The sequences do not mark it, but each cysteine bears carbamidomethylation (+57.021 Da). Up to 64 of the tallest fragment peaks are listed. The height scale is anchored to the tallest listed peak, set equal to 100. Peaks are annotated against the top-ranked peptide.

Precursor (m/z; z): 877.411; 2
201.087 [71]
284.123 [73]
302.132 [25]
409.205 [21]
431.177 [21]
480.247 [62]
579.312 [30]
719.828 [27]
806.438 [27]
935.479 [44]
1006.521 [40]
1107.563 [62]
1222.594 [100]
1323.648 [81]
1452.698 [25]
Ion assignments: y(3) +S(fo)FK 409.205 | y(4) +A 480.247 | y(5) +V 579.312 | y(7) +QV 806.438 | y(8) +E 935.479 | y(9) +A 1006.521 | y(10) +T 1107.563 | y(11) +D 1222.594 | y(12) +T 1323.648 | y(13) +E 1452.698 | b(3) +ETA 302.132 | b(4) +E 431.177 | b(3)-H2O 284.123 | int. AE 201.087
Call: ETAETDTAEQVVAS(fo)FK
How sure: good, 85%
PTMs: formylation on S14; Explained intensity: 96%; Backbone bonds with an ion: 10 of 15; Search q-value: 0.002; Protein: Alpha-actinin-3 (Actn3, O88990); Residues: 827-842; Measured neutral mass: 1752.807 Da; Order not fixed by the main ion series: E1-A3, Q10-V11, S14-K16

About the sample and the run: Taxon: Mus musculus. Experimental condition: extract: anion exchange (Resource Q) protein complex fraction, SDS-PAGE lane in-gel digest. Enzyme: trypsin. Precursors were fragmented using HCD; instrument: Q Exactive.